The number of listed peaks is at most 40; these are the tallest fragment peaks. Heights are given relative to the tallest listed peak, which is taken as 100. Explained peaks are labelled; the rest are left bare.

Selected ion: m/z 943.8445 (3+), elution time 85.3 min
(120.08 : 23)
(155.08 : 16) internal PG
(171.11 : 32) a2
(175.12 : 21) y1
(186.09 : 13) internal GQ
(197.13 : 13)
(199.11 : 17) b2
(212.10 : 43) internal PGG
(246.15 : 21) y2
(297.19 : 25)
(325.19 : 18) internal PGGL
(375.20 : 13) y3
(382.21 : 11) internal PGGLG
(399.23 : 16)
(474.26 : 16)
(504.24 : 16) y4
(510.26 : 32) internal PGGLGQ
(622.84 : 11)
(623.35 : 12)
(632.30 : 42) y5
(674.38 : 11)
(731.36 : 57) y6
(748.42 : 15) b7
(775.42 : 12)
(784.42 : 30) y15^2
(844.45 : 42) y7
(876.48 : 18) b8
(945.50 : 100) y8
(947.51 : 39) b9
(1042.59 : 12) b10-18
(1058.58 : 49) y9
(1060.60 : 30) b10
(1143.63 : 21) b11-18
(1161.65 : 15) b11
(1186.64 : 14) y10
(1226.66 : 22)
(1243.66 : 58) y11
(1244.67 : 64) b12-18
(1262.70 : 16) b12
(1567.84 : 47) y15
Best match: TPPPELLQALTTPGGLGQLTLVQEEAR
Probability: 0.99
Other possibilities: none in contention
Modified residues: none | Formula: C125H209N33O41 | Calculated monoisotopic mass: 2828.5284 Da | Share of listed intensity explained: 85% | Backbone bonds with an ion: 18 of 26 | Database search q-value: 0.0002 | Source protein: Huntingtin (Htt, P42859) | Residues: 365-391 | Taxon: Mus musculus | Observed mass: 2828.512 Da

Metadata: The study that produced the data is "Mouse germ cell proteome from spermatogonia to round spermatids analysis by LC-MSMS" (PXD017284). The sample was sourced from Mus musculus. Experimental condition: material: male germ cells; fraction: fraction 4. Cleavage enzyme: trypsin. Instrument and fragmentation method: Q Exactive HF, HCD.